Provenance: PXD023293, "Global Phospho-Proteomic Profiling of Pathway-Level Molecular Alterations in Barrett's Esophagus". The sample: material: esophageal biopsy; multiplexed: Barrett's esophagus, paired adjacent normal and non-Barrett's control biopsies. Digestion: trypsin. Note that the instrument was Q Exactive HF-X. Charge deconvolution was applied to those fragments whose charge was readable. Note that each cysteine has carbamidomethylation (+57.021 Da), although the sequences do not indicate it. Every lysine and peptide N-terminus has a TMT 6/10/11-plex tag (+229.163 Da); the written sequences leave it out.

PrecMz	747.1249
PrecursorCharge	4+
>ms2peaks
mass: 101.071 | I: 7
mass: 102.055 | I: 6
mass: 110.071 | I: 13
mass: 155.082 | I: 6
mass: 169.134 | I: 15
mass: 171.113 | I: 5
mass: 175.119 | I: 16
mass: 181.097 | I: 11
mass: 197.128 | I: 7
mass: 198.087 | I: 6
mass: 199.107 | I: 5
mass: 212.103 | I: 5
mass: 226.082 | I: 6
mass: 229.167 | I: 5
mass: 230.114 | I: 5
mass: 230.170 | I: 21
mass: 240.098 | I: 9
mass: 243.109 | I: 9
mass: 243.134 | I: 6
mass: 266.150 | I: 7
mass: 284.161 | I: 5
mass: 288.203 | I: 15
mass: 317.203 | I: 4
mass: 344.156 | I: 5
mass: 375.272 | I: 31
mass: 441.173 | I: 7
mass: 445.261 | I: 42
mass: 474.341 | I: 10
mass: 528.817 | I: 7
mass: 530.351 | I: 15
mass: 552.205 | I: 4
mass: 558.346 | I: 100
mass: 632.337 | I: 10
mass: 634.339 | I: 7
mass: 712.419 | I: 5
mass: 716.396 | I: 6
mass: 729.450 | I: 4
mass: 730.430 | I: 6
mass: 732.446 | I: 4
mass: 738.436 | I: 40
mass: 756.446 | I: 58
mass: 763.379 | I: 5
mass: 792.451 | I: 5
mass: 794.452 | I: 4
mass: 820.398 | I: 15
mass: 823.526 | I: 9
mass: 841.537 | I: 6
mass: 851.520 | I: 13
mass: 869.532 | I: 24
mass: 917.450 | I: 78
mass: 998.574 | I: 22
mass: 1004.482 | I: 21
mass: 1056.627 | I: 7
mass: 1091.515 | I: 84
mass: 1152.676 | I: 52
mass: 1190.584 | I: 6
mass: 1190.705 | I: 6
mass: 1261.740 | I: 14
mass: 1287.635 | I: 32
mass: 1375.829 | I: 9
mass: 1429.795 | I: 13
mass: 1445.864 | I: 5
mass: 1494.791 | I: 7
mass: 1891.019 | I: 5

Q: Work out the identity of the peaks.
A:
175.119: y_1 +R
288.203: y_2 +L
632.337: y_5 +SQE
763.379: y_6 +M
820.398: y_7 +G
917.450: y_8 +P
1004.482: y_9 +S
1091.515: y_10 +S
1190.584: y_11 +V
1287.635: y_12 +P
317.203: b_1 +S
445.261: b_2 +Q
558.346: b_3 +L
756.446: b_5 +PT
869.532: b_6 +L
998.574: b_7 +E
738.436: b_5-H2O
851.520: b_6-H2O
530.351: a_3
841.537: a_6
155.082: internal-PG
169.134: internal-PV-CO
171.113: internal-PT-CO
181.097: internal-PT-H2O
197.128: internal-PV
199.107: internal-PT
212.103: internal-NP
230.114: internal-TQ
243.109: internal-QN
243.134: internal-LE
266.150: internal-PVS-H2O
284.161: internal-PVS
344.156: internal-TQN
101.071: Imm-Q
102.055: Imm-E
230.170: whole tag

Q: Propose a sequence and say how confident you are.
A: SQLPTLEQDGGTQNPVSSPGMSQELR
Confidence: 0.99

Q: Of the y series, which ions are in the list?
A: y1, y2, y5, y6, y7, y8, y9, y10, y11 and y12.